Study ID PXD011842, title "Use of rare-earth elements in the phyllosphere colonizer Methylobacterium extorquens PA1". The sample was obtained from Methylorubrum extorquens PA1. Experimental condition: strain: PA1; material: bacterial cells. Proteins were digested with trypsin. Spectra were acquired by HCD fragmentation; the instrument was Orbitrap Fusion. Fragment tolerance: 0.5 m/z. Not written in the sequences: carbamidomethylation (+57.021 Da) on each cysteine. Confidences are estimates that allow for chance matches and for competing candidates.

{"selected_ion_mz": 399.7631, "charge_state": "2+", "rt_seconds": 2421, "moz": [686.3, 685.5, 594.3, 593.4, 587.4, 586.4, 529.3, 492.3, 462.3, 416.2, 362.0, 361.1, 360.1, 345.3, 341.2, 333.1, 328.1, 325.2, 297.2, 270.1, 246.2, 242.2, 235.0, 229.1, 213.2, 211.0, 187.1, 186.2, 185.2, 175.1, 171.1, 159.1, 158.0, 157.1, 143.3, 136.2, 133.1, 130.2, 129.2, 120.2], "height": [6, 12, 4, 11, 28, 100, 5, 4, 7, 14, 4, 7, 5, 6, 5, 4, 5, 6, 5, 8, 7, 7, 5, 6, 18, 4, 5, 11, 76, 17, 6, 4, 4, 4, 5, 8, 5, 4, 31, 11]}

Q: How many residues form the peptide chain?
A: Length: 8 residues.

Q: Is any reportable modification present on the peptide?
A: No.

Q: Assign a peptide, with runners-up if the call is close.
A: {"IVGLAVAR": "firm, 99%"}

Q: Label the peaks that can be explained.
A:
m/z 157.1: y1-H2O
m/z 175.1: y1
m/z 185.2: a2
m/z 213.2: b2
m/z 229.1: y2-NH3
m/z 242.2: a3
m/z 246.2: y2
m/z 270.1: b3
m/z 345.3: y3
m/z 416.2: y4
m/z 529.3: y5
m/z 586.4: y6
m/z 587.4: y6 13C
m/z 685.5: y7
m/z 686.3: y7 13C

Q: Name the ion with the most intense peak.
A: m/z 586.4, ion y6, the last 6 residues (GLAVAR), charge 1+.

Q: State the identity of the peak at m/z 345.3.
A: What appears at m/z 345.3 is y3, namely the last 3 residues (VAR), charge 1+.